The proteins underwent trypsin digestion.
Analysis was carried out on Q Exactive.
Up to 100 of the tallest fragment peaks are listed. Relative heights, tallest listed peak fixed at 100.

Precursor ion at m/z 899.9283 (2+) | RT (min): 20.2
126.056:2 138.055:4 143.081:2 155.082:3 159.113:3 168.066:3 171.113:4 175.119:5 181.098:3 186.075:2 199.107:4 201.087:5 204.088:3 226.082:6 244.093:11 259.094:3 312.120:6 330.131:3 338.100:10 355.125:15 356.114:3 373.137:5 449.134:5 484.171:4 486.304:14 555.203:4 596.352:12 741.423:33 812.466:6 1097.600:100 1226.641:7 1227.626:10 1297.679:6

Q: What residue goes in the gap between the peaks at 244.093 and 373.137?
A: The two peaks differ by 129.044; this matches glutamate (E), residue mass 129.043.

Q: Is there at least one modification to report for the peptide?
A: No modification to report.

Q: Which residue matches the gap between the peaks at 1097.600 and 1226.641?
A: Taking the difference yields 129.041, in agreement with glutamate (E), residue mass 129.043.

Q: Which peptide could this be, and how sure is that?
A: ENEEAEPSTAPGTPTLR 0.99

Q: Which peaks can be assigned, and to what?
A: y(1) at 175.119 | y(4) at 486.304 | y(7) at 741.423 | y(8) at 812.466 | y(11) at 1097.600 | y(12) at 1226.641 | y(13) at 1297.679 | b(2) at 244.093 | b(3) at 373.137 | b(2)-H2O at 226.082 | b(3)-H2O at 355.125 | b(3)-NH3 at 356.114 | b(4)-H2O at 484.171 | b(5)-H2O at 555.203 | int(PG) at 155.082 | int(TP-CO) at 171.113 | int(TP-H2O) at 181.098 | int(TP) at 199.107 | int(EA) at 201.087 | int(EE) at 259.094 | int(EEA-H2O) at 312.120 | int(EEA) at 330.131

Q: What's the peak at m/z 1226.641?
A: That's y(12) at m/z 1226.641, in other words the last 12 residues (EPSTAPGTPTLR), charge 1+.

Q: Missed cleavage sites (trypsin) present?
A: None present.

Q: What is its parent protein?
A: ATP-binding cassette sub-family C member 4 (Abcc4, E9Q236), residues 634 to 650.